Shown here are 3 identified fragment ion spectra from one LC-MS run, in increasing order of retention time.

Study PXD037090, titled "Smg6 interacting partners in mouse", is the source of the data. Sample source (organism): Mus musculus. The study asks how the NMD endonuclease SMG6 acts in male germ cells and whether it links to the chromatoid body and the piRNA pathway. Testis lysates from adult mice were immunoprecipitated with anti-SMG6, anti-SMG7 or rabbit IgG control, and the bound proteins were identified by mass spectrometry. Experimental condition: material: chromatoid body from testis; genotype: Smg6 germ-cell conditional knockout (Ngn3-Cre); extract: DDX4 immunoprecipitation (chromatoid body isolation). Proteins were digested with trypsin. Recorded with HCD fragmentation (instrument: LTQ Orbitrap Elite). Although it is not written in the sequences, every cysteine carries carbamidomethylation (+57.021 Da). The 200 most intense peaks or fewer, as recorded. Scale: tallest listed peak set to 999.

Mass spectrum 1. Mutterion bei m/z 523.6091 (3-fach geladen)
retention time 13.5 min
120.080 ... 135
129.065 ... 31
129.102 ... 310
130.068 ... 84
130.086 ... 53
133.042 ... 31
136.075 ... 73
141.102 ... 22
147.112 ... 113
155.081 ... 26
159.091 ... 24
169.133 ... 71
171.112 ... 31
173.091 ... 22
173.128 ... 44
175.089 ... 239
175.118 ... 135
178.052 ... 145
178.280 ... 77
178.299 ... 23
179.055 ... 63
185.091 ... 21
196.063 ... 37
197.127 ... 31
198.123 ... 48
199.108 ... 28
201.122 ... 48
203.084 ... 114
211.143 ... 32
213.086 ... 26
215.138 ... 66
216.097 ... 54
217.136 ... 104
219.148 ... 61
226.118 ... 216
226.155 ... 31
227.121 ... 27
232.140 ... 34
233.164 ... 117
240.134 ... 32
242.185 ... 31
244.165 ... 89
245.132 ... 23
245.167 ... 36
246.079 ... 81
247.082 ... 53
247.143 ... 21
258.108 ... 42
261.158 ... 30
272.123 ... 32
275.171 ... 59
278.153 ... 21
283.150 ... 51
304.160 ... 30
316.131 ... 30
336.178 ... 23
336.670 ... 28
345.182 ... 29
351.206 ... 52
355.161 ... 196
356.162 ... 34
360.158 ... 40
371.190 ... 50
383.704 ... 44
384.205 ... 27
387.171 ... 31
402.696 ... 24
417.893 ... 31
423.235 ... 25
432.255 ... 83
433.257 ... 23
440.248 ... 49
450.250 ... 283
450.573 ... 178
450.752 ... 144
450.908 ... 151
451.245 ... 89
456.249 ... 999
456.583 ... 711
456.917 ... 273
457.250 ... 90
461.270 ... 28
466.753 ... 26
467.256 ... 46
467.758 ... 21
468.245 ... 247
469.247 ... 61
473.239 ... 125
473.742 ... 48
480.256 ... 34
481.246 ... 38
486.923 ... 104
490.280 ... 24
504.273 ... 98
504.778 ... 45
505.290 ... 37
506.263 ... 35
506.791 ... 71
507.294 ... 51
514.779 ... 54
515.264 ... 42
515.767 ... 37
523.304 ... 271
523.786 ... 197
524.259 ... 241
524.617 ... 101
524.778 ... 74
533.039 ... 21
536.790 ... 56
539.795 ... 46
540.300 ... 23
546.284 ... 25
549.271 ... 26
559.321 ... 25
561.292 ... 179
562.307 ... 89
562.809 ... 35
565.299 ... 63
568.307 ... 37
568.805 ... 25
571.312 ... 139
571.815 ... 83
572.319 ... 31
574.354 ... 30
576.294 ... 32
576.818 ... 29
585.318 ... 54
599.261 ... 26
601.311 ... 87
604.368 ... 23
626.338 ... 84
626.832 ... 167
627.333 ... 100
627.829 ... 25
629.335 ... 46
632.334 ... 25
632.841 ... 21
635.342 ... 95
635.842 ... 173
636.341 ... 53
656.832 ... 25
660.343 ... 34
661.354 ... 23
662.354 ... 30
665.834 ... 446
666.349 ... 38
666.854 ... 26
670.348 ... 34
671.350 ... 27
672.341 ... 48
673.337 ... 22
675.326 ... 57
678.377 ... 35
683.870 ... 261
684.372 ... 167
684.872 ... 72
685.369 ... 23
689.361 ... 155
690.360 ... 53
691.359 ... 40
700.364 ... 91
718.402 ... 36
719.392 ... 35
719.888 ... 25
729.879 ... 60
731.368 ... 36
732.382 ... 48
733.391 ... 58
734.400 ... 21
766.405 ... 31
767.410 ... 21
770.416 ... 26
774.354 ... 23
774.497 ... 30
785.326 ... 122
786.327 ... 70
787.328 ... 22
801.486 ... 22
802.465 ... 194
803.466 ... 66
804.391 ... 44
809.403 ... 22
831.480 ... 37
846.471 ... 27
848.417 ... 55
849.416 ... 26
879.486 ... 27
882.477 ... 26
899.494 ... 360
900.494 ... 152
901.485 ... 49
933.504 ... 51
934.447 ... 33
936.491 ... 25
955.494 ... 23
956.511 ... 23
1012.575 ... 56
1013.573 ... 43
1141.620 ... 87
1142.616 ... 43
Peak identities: 175.118 = y1 +R, 304.160 = y2 +E, 432.255 = y3 +K, 561.292 = y4 +E, 689.361 = y5 +Q, 345.182 = y5 2+, 899.494 = y7 +PL, 450.250 = y7 2+, 1012.575 = y8 +L, 506.791 = y8 2+, 1141.620 = y9 +E, 571.312 = y9 2+, 635.342 = y10 2+ +Q, 683.870 = y11 2+ +P, 456.249 = y11 3+, 719.392 = y12 2+ +A, 203.084 = b2 +MA, 336.178 = y5-H2O 2+, 336.670 = y5-NH3 2+, 562.307 = y9-H2O 2+, 626.338 = y10-H2O 2+, 626.832 = y10-NH3 2+, 175.089 = a2, 355.161 = internal PQE, 371.190 = internal QEL, 468.245 = internal PQEL, 565.299 = internal PQELP, 678.377 = internal PQELPL, 356.162 = internal PQE 13C, 433.257 = y3 13C, 450.752 = y7 2+ 13C, 456.583 = y11 3+ 13C, 456.917 = y11 3+ 13C2, 457.250 = y11 3+ 13C3, 469.247 = internal PQEL 13C, 507.294 = y8 2+ 13C, 562.809 = y9-H2O 2+ 13C, 571.815 = y9 2+ 13C, 572.319 = y9 2+ 13C2, 627.333 = y10-NH3 2+ 13C, 627.829 = y10-NH3 2+ 13C2, 684.372 = y11 2+ 13C, 684.872 = y11 2+ 13C2, 685.369 = y11 2+ 13C3, 690.360 = y5 13C, 691.359 = y5 13C2, 719.888 = y12 2+ 13C, 900.494 = y7 13C, 1013.573 = y8 13C, 1142.616 = y9 13C
ID: MAPQELPLQEKER
ID confidence: secure, 99%
Chemical formula: C67H113N19O22S; Mass error: +1.7 ppm; Explained intensity: 43%; Cleavages seen: 11 of 12; Order not fixed by the main ion series: P7-L8
Apparently also in the isolation window: LMDIIGKEK/2 at m/z 523.80, with 147.112 = y1, 245.132 = b2, 360.158 = b3, 461.270 = y4, 473.239 = b4, 574.354 = y5, 802.465 = y7, 933.504 = y8

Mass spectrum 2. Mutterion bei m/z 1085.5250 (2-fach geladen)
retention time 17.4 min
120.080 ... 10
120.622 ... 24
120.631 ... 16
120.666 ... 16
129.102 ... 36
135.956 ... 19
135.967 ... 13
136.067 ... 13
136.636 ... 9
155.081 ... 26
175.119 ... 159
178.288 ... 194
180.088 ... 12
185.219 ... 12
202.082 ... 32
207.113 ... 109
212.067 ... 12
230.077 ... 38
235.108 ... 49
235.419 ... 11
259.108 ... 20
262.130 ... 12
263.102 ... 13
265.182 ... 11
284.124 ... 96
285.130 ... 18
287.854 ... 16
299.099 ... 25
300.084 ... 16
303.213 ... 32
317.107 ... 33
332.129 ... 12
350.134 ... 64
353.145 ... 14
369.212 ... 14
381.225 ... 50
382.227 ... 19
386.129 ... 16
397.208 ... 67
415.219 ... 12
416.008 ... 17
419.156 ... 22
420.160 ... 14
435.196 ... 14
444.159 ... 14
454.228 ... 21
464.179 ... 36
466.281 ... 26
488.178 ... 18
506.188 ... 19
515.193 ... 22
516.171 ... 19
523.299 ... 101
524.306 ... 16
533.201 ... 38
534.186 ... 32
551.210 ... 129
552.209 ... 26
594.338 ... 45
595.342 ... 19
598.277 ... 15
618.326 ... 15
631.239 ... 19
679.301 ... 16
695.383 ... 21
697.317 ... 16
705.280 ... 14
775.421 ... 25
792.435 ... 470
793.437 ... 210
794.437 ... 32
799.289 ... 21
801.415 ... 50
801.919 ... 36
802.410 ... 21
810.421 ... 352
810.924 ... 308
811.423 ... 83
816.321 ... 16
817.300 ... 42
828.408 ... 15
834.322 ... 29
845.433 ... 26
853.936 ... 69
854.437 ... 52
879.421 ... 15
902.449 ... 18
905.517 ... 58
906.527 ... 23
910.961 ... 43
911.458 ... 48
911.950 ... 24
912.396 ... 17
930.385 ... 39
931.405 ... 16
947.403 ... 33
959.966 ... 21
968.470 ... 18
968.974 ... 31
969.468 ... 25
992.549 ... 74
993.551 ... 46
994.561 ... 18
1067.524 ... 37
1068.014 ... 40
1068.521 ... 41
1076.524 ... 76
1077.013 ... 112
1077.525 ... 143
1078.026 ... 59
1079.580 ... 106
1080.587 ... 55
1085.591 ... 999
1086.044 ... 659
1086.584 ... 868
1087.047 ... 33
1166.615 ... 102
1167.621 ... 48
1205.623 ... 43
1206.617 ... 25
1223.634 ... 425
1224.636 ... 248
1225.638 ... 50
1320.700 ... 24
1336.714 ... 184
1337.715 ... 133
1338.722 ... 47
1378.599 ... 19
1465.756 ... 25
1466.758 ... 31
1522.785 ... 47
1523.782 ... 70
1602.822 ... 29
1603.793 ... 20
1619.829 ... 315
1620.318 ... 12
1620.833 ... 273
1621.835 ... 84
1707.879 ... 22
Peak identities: 175.119 = y1 +R, 303.213 = y2 +K, 466.281 = y3 +Y, 523.299 = y4 +G, 594.338 = y5 +A, 695.383 = y6 +T, 792.435 = y7 +P, 905.517 = y8 +L, 992.549 = y9 +S, 1079.580 = y10 +S, 1166.615 = y11 +S, 1223.634 = y12 +G, 1336.714 = y13 +L, 1465.756 = y14 +E, 1522.785 = y15 +G, 1619.829 = y16 +P, 810.421 = y16 2+, 853.936 = y17 2+ +S, 910.961 = y18 2+ +N, 968.470 = y19 2+ +D, 235.108 = b2 +SF, 350.134 = b3 +D, 464.179 = b4 +N, 551.210 = b5 +S, 705.280 = b7 +PG, 834.322 = b8 +E, 947.403 = b9 +L, 1378.599 = b14, 1205.623 = y12-H2O, 1602.822 = y16-NH3, 801.415 = y16-H2O 2+, 845.433 = y17-NH3 2+, 902.449 = y18-NH3 2+, 959.966 = y19-NH3 2+, 332.129 = b3-H2O, 533.201 = b5-H2O, 534.186 = b5-NH3, 631.239 = b6-NH3, 816.321 = b8-H2O, 817.300 = b8-NH3, 930.385 = b9-NH3, 207.113 = a2, 1076.524 = parent-H2O 2+, 1077.013 = parent-NH3 2+, 155.081 = internal PG, 202.082 = internal NS, 230.077 = internal DN, 263.102 = internal FD, 284.124 = internal PGE, 299.099 = internal DNS-H2O, 317.107 = internal DNS, 397.208 = internal PGEL, 454.228 = internal PGELG, 618.326 = internal PTAGYK, 120.080 = Imm-F, 285.130 = internal PGE 13C, 524.306 = y4 13C, 552.209 = b5 13C, 595.342 = y5 13C, 793.437 = y7 13C, 794.437 = y7 13C2, 801.919 = y16-H2O 2+ 13C, 810.924 = y16 2+ 13C, 811.423 = y16 2+ 13C2, 854.437 = y17 2+ 13C, 906.527 = y8 13C, 911.458 = y18 2+ 13C, 968.974 = y19 2+ 13C, 969.468 = y19 2+ 13C2, 993.551 = y9 13C, 994.561 = y9 13C2, 1080.587 = y10 13C, 1167.621 = y11 13C, 1206.617 = y12-H2O 13C, 1224.636 = y12 13C, 1225.638 = y12 13C2, 1337.715 = y13 13C, 1338.722 = y13 13C2, 1466.758 = y14 13C, 1523.782 = y15 13C, 1620.833 = y16 13C, 1621.835 = y16 13C2
ID: SFDNSPGELGSSSLPTAGYKR
ID confidence: secure, 99%
Chemical formula: C93H144N26O34; Mass error: +0.7 ppm; Explained intensity: 61%; Cleavages seen: 19 of 20; Order not fixed by the main ion series: S1-F2

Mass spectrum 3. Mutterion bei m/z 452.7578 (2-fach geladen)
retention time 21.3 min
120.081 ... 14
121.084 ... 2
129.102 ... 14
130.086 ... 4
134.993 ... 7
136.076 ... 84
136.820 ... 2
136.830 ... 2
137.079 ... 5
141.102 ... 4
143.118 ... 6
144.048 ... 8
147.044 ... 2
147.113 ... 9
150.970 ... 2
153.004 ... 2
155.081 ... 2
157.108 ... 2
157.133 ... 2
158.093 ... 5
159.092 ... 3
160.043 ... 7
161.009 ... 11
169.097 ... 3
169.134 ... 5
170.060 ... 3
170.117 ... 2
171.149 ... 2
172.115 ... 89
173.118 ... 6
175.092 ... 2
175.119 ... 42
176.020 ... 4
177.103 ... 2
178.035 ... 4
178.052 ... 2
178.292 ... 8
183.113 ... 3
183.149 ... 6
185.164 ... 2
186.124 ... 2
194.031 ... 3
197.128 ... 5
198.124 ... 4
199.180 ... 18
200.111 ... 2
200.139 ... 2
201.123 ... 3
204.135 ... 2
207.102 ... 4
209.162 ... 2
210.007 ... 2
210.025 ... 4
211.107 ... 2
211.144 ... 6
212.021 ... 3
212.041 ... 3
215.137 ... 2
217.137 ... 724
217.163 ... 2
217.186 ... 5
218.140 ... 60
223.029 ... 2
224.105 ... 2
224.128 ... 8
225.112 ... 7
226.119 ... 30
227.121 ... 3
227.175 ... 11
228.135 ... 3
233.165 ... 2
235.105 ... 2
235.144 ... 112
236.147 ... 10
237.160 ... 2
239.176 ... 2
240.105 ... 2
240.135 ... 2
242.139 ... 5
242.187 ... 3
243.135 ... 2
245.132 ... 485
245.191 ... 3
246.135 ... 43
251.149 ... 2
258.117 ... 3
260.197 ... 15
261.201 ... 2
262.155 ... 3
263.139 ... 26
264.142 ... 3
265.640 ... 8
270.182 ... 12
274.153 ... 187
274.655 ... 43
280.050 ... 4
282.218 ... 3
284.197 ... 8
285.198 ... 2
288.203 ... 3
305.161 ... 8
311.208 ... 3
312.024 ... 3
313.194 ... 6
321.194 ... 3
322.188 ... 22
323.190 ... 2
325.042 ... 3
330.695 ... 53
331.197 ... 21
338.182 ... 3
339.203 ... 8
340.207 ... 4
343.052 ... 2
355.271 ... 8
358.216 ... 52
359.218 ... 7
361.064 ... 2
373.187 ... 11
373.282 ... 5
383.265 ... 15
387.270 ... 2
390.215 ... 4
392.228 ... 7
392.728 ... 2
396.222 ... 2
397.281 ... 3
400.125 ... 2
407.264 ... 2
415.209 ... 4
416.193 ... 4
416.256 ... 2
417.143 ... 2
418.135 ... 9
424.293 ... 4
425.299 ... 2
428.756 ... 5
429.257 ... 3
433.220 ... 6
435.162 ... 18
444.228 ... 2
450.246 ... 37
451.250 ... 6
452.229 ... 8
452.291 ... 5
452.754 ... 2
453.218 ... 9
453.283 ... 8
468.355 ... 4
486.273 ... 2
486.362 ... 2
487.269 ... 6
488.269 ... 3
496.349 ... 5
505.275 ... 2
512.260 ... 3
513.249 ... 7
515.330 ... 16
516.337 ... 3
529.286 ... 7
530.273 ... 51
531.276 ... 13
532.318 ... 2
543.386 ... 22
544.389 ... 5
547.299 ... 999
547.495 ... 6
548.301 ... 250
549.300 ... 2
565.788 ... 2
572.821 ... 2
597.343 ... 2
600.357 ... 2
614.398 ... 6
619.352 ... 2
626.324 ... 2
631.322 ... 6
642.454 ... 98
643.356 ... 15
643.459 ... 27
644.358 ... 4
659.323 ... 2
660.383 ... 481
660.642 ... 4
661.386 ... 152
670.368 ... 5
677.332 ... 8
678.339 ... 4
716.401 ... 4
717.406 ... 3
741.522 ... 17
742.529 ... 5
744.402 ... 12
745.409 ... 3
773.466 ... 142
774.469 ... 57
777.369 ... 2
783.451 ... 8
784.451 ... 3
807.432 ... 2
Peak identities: 175.119 = y1 +R, 322.188 = y2 +F, 450.246 = y3 +Q, 547.299 = y4 +P, 274.153 = y4 2+, 660.383 = y5 +L, 330.695 = y5 2+, 773.466 = y6 +L, 245.132 = b2 +ML, 358.216 = b3 +L, 157.108 = y1-H2O, 158.093 = y1-NH3, 305.161 = y2-NH3, 433.220 = y3-NH3, 529.286 = y4-H2O, 530.273 = y4-NH3, 265.640 = y4-NH3 2+, 643.356 = y5-NH3, 217.137 = a2, 452.754 = parent 2+, 183.149 = internal LP-CO, 198.124 = internal PQ-CO, 199.180 = internal LL-CO, 211.144 = internal LP, 226.119 = internal PQ, 227.175 = internal LL, 339.203 = internal LPQ, 373.187 = internal PQF, 486.273 = internal LPQF, 120.081 = Imm-F, 121.084 = Imm-F 13C, 218.140 = a2 13C, 227.121 = internal PQ 13C, 246.135 = b2 13C, 274.655 = y4 2+ 13C, 323.190 = y2 13C, 331.197 = y5 2+ 13C, 359.218 = b3 13C, 451.250 = y3 13C, 531.276 = y4-NH3 13C, 548.301 = y4 13C, 549.300 = y4 13C2, 644.358 = y5-NH3 13C, 661.386 = y5 13C, 774.469 = y6 13C
ID: MLLPQFR
ID confidence: secure, 99%
Chemical formula: C42H69N11O9S; Mass error: +1.1 ppm; Explained intensity: 79%; Cleavages seen: 6 of 6; Order not fixed by the main ion series: none